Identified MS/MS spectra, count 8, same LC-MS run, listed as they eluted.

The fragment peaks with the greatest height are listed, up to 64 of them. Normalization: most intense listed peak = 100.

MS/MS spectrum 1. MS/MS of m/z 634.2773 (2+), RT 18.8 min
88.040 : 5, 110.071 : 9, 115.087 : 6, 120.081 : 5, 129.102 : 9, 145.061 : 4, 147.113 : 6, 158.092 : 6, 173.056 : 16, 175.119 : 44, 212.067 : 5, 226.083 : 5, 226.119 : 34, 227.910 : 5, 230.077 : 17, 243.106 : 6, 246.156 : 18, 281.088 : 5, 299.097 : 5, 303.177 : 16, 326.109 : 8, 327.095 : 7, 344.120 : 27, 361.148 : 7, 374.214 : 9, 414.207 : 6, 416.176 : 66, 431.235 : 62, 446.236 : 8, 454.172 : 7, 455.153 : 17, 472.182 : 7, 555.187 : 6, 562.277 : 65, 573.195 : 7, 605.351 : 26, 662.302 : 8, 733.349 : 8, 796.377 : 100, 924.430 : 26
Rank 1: DGGNQYAMGAGAR
Match probability: 99%
Theoretical neutral mass: 1266.5411 Da
Share of listed intensity explained: 68%
Bonds covered: 10 of 12
Organism: Myxococcus xanthus
Precursor neutral mass: 1266.540 Da
Fragment assignments: 796.377 = y8, 562.277 = y6, 431.235 = y5, 175.119 = y1, 344.120 = b4, 924.430 = y9, 246.156 = y2, 230.077 = b3, 455.153 = b5-17, 303.177 = y3, 173.056 = b2, 374.214 = y4, 326.109 = b4-18, 472.182 = b5, 454.172 = b5-18, 327.095 = b4-17, 158.092 = y1-17, 243.106 = internal NQ, 414.207 = y5-17, 88.040 = a1, 212.067 = b3-18, 145.061 = a2

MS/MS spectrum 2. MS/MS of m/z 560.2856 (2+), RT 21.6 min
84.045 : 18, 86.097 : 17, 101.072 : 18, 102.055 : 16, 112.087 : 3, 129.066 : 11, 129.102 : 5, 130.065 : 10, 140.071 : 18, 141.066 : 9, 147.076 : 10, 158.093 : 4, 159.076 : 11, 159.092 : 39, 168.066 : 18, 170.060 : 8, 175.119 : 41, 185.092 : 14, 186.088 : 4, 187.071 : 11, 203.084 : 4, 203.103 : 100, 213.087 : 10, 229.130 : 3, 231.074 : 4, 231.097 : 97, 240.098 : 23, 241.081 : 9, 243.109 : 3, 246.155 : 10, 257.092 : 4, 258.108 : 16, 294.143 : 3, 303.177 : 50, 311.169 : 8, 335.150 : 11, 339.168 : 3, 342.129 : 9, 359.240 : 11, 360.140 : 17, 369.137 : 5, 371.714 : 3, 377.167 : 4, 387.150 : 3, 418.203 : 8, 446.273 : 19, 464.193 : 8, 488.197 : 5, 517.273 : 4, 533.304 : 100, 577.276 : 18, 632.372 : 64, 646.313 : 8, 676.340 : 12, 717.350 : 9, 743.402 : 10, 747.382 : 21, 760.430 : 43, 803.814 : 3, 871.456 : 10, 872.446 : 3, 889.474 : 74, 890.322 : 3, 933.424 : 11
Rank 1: TEEQVSSLAR
Match probability: 99%
Theoretical neutral mass: 1118.5568 Da
Share of listed intensity explained: 67%
Bonds covered: 8 of 9
Organism: Myxococcus xanthus
Precursor neutral mass: 1118.557 Da
Fragment assignments: 203.103 = a2, 533.304 = y5, 231.097 = b2, 889.474 = y8, 632.372 = y6, 760.430 = y7, 175.119 = y1, 240.098 = internal EQ-18, 446.273 = y4, 84.045 = imm(E-18), 101.072 = imm(Q), 360.140 = b3, 86.097 = imm(L/I), 102.055 = imm(E), 258.108 = internal EQ, 359.240 = y3, 213.087 = b2-18, 743.402 = y7-17, 871.456 = y8-18, 246.155 = y2, 342.129 = b3-18, 488.197 = b4, 369.137 = internal EEQ-18, 158.093 = y1-17, 371.714 = y7-18^2, 387.150 = internal EEQ, 112.087 = imm(R-17), 872.446 = y8-17, 229.130 = y2-17
Probable second peptide in the scan: WSEAEVDQR, charge 2, m/z 560.25; its peaks: 303.177 = y2, 418.203 = y3, 517.273 = y4, 646.313 = y5, 717.350 = y6, 933.424 = y8

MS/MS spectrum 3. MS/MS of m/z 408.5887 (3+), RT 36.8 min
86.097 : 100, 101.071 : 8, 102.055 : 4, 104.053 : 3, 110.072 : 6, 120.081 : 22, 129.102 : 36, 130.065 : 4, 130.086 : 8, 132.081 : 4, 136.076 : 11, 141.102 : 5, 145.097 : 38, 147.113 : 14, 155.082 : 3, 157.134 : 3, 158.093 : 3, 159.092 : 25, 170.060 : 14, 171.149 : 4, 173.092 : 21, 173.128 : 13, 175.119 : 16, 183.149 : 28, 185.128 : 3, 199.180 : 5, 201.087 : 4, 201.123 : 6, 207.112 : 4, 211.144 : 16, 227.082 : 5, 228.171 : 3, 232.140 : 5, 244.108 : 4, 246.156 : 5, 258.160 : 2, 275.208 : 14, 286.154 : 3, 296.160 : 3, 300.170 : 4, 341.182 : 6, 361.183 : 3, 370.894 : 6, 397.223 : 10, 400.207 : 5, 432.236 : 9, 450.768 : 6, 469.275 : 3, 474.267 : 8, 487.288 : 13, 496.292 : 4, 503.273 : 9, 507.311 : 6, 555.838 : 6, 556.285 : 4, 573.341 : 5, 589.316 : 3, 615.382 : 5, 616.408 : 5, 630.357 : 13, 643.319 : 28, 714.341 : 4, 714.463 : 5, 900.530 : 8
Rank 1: LPLWVKPDKK
Match probability: 99%
Theoretical neutral mass: 1222.7438 Da
Share of listed intensity explained: 48%
Bonds covered: 7 of 9
Organism: Myxococcus xanthus
Precursor neutral mass: 1222.744 Da
Fragment assignments: 86.097 = imm(L/I), 129.102 = y1-18, 183.149 = a2, 159.092 = imm(W), 211.144 = b2, 275.208 = y2, 147.113 = y1, 487.288 = y4, 397.223 = internal PLW, 900.530 = y7, 130.086 = y1-17, 555.838 = y9^2, 450.768 = y7^2, 341.182 = internal KPD, 370.894 = y9^3, 507.311 = y8^2, 615.382 = y5, 496.292 = internal PLWV, 469.275 = y4-18

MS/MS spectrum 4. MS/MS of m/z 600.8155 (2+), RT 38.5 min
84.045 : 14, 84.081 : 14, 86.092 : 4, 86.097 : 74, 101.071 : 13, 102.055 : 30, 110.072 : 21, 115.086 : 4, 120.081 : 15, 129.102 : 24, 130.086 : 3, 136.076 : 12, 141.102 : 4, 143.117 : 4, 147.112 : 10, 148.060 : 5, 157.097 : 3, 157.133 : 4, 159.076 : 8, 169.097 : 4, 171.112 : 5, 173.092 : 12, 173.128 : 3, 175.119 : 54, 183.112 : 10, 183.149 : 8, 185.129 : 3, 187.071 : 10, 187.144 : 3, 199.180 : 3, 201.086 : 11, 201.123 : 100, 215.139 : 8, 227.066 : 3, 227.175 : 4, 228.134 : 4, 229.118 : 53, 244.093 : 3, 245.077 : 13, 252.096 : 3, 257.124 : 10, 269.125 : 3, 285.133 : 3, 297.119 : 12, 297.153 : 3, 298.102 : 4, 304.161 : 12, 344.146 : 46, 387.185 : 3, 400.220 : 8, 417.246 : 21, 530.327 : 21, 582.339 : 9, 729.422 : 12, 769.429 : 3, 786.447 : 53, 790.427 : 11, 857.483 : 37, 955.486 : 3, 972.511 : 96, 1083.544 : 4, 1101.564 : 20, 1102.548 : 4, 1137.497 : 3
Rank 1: VEDAGQALLER
Match probability: 99%
Theoretical neutral mass: 1199.6146 Da
Share of listed intensity explained: 73%
Bonds covered: 8 of 10
Organism: Myxococcus xanthus
Precursor neutral mass: 1199.616 Da
Fragment assignments: 201.123 = a2, 972.511 = y9, 86.097 = imm(L/I), 175.119 = y1, 786.447 = y7, 229.118 = b2, 344.146 = b3, 857.483 = y8, 102.055 = imm(E), 530.327 = y4, 417.246 = y3, 84.045 = imm(E-18), 245.077 = internal ED, 101.071 = imm(Q), 729.422 = y6, 304.161 = y2, 187.071 = internal DA, 257.124 = internal AGQ, 400.220 = y3-17, 159.076 = internal DA-28, 1083.544 = y10-18, 157.133 = internal AL-28, 227.175 = internal LL, 955.486 = y9-17, 199.180 = internal LL-28, 227.066 = internal ED-18, 185.129 = internal AL, 244.093 = internal DAG

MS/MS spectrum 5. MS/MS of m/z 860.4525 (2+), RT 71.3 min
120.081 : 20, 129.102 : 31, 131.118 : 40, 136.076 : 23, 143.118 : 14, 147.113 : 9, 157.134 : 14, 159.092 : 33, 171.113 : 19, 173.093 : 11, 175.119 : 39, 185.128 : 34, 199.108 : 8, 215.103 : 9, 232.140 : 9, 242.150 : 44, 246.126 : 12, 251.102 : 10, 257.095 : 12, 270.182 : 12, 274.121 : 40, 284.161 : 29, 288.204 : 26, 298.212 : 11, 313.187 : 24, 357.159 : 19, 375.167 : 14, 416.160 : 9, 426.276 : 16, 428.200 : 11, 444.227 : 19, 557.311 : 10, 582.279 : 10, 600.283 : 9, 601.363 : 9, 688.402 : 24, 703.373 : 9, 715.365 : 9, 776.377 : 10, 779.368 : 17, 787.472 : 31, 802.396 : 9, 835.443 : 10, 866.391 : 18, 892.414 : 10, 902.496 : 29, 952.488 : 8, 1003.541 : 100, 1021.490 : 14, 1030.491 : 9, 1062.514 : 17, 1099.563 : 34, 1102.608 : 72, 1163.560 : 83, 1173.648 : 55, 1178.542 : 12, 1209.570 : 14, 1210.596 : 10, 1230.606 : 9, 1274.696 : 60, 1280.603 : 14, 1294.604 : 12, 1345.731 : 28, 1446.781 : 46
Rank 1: LC(+57.02)TATAVTDVSALEIR
Match probability: 99%
Theoretical neutral mass: 1718.8873 Da
Share of listed intensity explained: 51%
Bonds covered: 12 of 15
Organism: Myxococcus xanthus
Precursor neutral mass: 1718.890 Da
Fragment assignments: 1003.541 = y9, 1102.608 = y10, 1274.696 = y12, 1173.648 = y11, 1446.781 = y14, 274.121 = b2, 175.119 = y1, 185.128 = internal AL, 787.472 = y7, 902.496 = y8, 1345.731 = y13, 288.204 = y2, 688.402 = y6, 171.113 = internal AV, 357.159 = b3-18, 143.118 = internal AV-28, 375.167 = b3, 157.134 = internal AL-28, 246.126 = a2, 428.200 = b4-18, 173.093 = internal TA, 601.363 = y5, 600.283 = b6-18, 215.103 = internal DV

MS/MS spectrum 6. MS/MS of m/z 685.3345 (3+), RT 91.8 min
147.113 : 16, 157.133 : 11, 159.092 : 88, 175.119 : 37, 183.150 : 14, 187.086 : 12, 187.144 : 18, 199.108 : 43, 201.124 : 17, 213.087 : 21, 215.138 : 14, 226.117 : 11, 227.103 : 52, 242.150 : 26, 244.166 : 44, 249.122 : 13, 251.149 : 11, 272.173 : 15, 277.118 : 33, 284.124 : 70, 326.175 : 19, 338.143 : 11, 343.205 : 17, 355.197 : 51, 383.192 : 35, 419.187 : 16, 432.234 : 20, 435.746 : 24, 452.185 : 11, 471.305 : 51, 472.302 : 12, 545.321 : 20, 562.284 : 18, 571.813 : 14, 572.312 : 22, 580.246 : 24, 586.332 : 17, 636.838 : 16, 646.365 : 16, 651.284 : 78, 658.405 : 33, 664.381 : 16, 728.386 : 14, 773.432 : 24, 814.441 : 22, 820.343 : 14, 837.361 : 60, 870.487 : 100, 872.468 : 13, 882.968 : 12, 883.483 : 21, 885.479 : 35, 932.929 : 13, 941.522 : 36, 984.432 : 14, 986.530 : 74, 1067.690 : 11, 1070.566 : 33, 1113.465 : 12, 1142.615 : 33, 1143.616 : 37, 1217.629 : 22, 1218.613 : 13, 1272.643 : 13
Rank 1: HGEQQAWFEAPDILWAR
Match probability: 99%
Theoretical neutral mass: 2052.9806 Da
Share of listed intensity explained: 42%
Bonds covered: 12 of 16
Organism: Myxococcus xanthus
Precursor neutral mass: 2052.982 Da
Fragment assignments: 870.487 = y7, 159.092 = imm(W), 651.284 = b6, 284.124 = internal APD, 837.361 = b7, 175.119 = y1, 941.522 = y8, 658.405 = y5, 1070.566 = y9, 773.432 = y6, 435.746 = y7^2, 580.246 = b5, 1217.629 = y10, 545.321 = y4, 432.234 = y3, 419.187 = b7^2, 820.343 = b7-17, 984.432 = b8, 1113.465 = b9, 452.185 = b4

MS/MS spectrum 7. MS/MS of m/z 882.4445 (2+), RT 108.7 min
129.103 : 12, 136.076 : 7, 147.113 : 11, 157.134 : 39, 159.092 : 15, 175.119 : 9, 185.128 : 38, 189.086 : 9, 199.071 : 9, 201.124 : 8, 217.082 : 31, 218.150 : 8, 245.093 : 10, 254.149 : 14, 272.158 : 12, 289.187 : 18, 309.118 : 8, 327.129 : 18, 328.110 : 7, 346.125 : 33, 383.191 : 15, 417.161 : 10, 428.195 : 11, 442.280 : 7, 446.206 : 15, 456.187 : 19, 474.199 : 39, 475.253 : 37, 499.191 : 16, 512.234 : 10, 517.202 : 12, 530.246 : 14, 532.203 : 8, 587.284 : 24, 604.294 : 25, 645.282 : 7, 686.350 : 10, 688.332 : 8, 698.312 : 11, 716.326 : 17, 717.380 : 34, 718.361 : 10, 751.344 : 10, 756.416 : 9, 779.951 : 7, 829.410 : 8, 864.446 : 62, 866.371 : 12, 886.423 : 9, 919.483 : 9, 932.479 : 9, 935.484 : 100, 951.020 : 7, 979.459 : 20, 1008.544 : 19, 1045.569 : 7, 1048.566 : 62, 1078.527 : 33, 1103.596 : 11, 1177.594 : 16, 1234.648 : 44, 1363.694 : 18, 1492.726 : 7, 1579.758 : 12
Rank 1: ALSEEWLAFLEGEAAK
Match probability: 99%
Theoretical neutral mass: 1762.8778 Da
Share of listed intensity explained: 64%
Bonds covered: 13 of 15
Organism: Myxococcus xanthus
Precursor neutral mass: 1762.874 Da
Fragment assignments: 935.484 = y9, 864.446 = y8, 1048.566 = y10, 1234.648 = y11, 157.134 = a2, 185.128 = b2, 475.253 = y5, 717.380 = y7, 346.125 = internal SEE, 217.082 = internal SE, 604.294 = y6, 1363.694 = y12, 289.187 = y3, 716.326 = b6, 159.092 = imm(W), 383.191 = b4-18, 254.149 = b3-18, 530.246 = b5, 272.158 = b3, 1579.758 = y14, 129.103 = y1-18, 698.312 = b6-18, 147.113 = y1, 512.234 = b5-18, 189.086 = internal SE-28, 199.071 = internal SE-18, 218.150 = y2, 829.410 = b7, 201.124 = y2-17, 532.203 = internal SEEW, 688.332 = a6, 1492.726 = y13

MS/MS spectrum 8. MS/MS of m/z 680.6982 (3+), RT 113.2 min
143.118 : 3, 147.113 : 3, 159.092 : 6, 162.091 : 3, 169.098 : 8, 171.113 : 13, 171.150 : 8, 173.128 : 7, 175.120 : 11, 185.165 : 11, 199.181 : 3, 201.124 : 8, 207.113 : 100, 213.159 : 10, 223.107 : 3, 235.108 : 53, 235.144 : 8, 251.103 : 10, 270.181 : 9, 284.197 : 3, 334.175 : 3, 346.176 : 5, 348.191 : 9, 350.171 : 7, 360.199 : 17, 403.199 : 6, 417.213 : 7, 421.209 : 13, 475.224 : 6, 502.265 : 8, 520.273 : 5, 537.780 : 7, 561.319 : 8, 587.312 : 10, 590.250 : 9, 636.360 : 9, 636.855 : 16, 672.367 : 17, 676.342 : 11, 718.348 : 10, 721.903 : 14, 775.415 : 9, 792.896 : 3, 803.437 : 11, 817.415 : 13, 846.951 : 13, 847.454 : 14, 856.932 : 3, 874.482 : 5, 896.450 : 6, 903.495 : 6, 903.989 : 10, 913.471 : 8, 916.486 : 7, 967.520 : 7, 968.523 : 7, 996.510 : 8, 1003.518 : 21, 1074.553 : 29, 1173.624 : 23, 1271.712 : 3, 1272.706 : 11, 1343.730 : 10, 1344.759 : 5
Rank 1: SFLSYVAVVASVVKDDQGR
Match probability: 99%
Theoretical neutral mass: 2039.0688 Da
Share of listed intensity explained: 78%
Bonds covered: 16 of 18
Organism: Myxococcus xanthus
Precursor neutral mass: 2039.073 Da
Fragment assignments: 207.113 = a2, 235.108 = b2, 1074.553 = y10, 1173.624 = y11, 1003.518 = y9, 672.367 = y13^2, 360.199 = y3, 636.855 = y12^2, 847.454 = y16^2+i, 721.903 = y14^2, 817.415 = y7, 421.209 = internal SYVA, 171.113 = internal VA, 846.951 = y16^2, 175.120 = y1, 1272.706 = y12, 803.437 = y15^2, 587.312 = y11^2, 903.989 = y17^2+i, 1343.730 = y13, 251.103 = internal SY, 718.348 = y6, 270.181 = internal VAV, 348.191 = b3, 590.250 = y5, 502.265 = y9^2, 201.124 = internal LS, 537.780 = y10^2, 968.523 = y18-17^2, 350.171 = internal SYV, 417.213 = b4-18, 173.128 = internal LS-28, 916.486 = y8, 896.450 = b17-17^2, 903.495 = y17^2, 475.224 = y4, 223.107 = internal SY-28, 334.175 = internal YVA, 143.118 = internal VA-28

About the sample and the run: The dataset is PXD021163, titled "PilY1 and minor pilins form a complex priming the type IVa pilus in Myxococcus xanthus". Species: Myxococcus xanthus DK 1622. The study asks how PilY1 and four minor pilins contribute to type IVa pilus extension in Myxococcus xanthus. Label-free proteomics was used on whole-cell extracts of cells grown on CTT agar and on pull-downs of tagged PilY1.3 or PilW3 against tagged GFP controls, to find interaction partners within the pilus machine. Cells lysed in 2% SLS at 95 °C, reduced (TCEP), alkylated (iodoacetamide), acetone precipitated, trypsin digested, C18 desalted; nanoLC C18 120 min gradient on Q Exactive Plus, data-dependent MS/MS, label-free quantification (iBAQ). The sample: strain: DK1622 derivative. Digestion: trypsin.